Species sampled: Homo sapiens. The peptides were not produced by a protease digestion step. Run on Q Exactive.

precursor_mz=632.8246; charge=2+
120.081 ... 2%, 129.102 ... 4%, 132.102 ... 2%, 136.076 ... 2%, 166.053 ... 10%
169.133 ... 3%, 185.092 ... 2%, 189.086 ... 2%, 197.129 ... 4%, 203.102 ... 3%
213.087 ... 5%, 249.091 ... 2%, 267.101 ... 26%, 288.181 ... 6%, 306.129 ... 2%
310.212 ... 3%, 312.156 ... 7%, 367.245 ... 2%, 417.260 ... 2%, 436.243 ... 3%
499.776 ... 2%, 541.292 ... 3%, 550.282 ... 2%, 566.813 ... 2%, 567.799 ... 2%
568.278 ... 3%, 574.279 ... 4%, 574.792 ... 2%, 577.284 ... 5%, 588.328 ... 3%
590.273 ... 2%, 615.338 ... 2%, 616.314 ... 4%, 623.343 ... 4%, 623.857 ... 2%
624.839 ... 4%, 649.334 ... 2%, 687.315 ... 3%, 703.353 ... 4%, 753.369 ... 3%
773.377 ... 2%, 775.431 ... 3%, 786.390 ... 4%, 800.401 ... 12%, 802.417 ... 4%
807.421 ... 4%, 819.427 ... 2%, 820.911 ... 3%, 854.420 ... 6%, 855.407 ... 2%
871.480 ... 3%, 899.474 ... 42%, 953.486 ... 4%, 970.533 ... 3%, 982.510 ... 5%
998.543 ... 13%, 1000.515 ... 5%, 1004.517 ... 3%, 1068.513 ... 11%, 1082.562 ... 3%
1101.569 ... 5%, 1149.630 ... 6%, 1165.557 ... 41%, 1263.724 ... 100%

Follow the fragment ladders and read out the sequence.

Precursor m/z 632.8246, charge 2+, neutral mass 1263.635 Da.

y ladder from the C-terminus, baseline water + proton = 19.018:
y1 166.053: +147.035 = M(+15.99)
y2 267.101: +101.048 = T
y? 616.314: +349.213 = an unresolved gap
y? 753.369: +137.055 = H
y? 854.420: +101.051 = T
y? 953.486: +99.066 = V
y? 1068.513: +115.027 = D
y? 1165.557: +97.044 = P
Difference between MH+ and the last y ion: 99.08 = V

b series, reading in from the N-terminus, initial value a proton (1.007):
b2 197.129: +196.122 = possibly P + V (order not shown)
b3 312.156: +115.027 = D
b? 649.334: +337.178 = an unresolved gap
b? 786.390: +137.056 = H
b? 899.474: +113.084 = L/I
b? 998.543: +99.069 = V
What remains between the final b ion and the whole peptide (MH+, less water)? 248.09 = possibly M(+15.99) + T (order not shown)

The sequence assigned to this spectrum is VPDVTHHLVTM[+15.9949], and its computed mass is 1263.628 Da. The ladders do not distinguish L from I.

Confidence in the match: very high
Peak identities: y1 = 166.053, a2 = 169.133, internal-PD-CO = 185.092, b2 = 197.129, y2-CH4SO = 203.102, internal-PD = 213.087, y2-H2O = 249.091, y2 = 267.101, b3 = 312.156, b9(2+) = 499.776, b10-H2O(2+) = 541.292, y10-H2O(2+) = 574.279, y5 = 616.314, b6 = 649.334, y6 = 753.369, b7 = 786.390, y7 = 854.420, a8 = 871.480, b8 = 899.474, y8 = 953.486, b9 = 998.543, y9-CH4SO = 1004.517, y9 = 1068.513, y10-CH4SO = 1101.569, y10 = 1165.557